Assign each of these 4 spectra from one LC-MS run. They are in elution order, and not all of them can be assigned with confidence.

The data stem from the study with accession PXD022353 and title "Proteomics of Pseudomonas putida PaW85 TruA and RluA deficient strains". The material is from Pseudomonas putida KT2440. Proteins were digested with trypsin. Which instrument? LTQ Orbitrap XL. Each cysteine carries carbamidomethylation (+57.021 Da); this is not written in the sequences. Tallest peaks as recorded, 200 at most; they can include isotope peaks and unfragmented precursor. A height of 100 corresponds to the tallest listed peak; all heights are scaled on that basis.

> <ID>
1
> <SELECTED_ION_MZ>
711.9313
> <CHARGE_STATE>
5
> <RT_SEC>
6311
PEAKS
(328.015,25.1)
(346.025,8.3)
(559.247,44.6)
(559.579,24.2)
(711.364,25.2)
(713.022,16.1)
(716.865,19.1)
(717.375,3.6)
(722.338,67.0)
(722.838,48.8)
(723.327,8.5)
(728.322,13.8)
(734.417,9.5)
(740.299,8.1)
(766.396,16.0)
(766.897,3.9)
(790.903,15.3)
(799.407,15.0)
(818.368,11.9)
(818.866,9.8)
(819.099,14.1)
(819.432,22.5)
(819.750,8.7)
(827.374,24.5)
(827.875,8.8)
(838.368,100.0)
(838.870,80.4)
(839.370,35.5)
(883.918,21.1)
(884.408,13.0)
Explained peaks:
740.299  y13++
838.368  y15++
559.247  y15+++
728.322  b6+
827.374  b15++
883.918  b16++
723.327  y7-H2O+
818.368  b15-H2O++
559.579  y15+++ iso1
818.866  b15-H2O++ iso1
827.875  b15++ iso1
838.870  y15++ iso1
839.370  y15++ iso2
Best candidate: SERPEEPNKPSDAESLLPVDEHVEEGHDAEGR isolated at M+1
Estimated confidence: weak, 60%
Other candidates: none of these (weak, 40%)
Measured neutral mass: 3554.620 Da (M+1 peak)

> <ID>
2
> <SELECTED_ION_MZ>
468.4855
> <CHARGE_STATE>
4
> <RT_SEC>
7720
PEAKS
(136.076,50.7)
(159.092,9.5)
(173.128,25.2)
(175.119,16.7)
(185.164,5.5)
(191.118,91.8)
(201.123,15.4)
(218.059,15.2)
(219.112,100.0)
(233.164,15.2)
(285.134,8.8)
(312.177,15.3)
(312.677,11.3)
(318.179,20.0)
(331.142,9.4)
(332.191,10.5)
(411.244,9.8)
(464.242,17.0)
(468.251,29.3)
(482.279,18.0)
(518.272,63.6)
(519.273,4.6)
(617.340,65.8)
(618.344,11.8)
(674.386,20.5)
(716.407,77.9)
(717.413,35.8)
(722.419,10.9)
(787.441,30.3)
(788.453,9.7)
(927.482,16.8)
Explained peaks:
175.119  y1+
312.177  y2+
411.244  y3+
482.279  y4+
927.482  y8+
464.242  y8++
218.059  b2+
331.142  b3+
136.076  imm. Y
Best candidate: CGLQSIFHPGYQAVHR isolated at M+1
Estimated confidence: strong, 90%
Molecular formula: C83H124N26O22S
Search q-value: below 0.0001
Organism: Pseudomonas putida
Measured neutral mass: 1869.913 Da (M+1 peak)

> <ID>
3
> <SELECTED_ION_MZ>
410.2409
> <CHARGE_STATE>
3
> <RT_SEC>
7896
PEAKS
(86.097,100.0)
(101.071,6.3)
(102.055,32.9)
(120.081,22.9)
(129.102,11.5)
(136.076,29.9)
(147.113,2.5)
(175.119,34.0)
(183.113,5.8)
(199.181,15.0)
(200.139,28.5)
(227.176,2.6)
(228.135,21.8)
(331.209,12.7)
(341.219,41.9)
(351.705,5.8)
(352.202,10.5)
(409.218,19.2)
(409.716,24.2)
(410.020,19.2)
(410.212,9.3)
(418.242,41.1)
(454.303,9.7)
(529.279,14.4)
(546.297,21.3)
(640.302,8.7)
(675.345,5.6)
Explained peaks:
175.119  y1+
331.209  y3+
418.242  y4+
546.297  y5+
675.345  y6+
228.135  b2+
341.219  b3+
454.303  b4+
529.279  y5-NH3+
200.139  a2+
199.181  int. LL-CO
227.176  int. LL
86.097  imm. L/I
101.071  imm. Q
102.055  imm. E
Best candidate: NLLLVEQSGVR isolated at M+1
Estimated confidence: very strong, 99%
Molecular formula: C53H94N16O17
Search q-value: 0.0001
Measured neutral mass: 1227.701 Da (M+1 peak)

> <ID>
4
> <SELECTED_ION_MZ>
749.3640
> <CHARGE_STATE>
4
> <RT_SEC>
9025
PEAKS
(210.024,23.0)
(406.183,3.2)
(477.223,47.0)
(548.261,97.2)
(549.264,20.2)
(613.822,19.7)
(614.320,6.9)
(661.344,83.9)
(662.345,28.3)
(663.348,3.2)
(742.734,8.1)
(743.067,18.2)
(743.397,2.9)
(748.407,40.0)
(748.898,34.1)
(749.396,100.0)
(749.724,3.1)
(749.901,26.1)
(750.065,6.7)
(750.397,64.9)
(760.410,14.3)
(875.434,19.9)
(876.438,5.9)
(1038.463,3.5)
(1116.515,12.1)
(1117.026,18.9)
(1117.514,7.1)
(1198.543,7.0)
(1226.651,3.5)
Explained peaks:
406.183  y3+
477.223  y4+
548.261  y5+
661.344  y6+
760.410  y7+
875.434  y8+
1116.515  b20++
1117.026  y20-H2O++
549.264  y5+ iso1
662.345  y6+ iso1
663.348  y6+ iso2
876.438  y8+ iso1
Best candidate: GVPVEKMEHVYLGPSYSNEDVIAACAR isolated at M+3
Estimated confidence: weak, 45%
Other candidates: GVPVEKM[Oxidation]EHVYLGPAYSNEDVIAACAR isolated at M+3 (very weak, 15%); none of these (weak, 40%)
Measured neutral mass: 2993.427 Da (M+3 peak)